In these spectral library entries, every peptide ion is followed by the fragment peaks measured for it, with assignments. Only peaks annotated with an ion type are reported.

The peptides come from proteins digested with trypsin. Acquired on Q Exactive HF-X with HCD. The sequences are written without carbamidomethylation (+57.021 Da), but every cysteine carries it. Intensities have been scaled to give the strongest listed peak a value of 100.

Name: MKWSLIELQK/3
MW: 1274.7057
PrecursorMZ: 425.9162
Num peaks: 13
101.073 24 immonium Q
104.054 30 immonium M
129.104 84 y1-H2O
130.088 23 y1-NH3
147.115 49 y1
159.094 23 immonium W
258.148 43 y2-NH3
275.175 24 y2
388.260 40 y3
499.292 44 y4-H2O
517.302 100 y4
630.393 45 y5
646.346 40 b5
Assignment confidence: fairly high, 90%
Other contenders: MKWSLLELQK [very low, 5%]

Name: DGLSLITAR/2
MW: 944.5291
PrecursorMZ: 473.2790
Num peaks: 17
143.120 6 internal GL-CO
145.063 4 a2
171.115 16 internal GL
173.058 10 b2
173.131 23 internal LS-CO
175.121 16 y1
187.147 18 internal IT-CO
201.126 15 internal LS
215.142 6 internal IT
258.148 10 a3
286.143 13 b3
347.208 21 y3
355.166 14 b4-H2O
373.177 7 b4
460.294 46 y4
573.379 32 y5
660.412 100 y6
Assignment confidence: high, 99%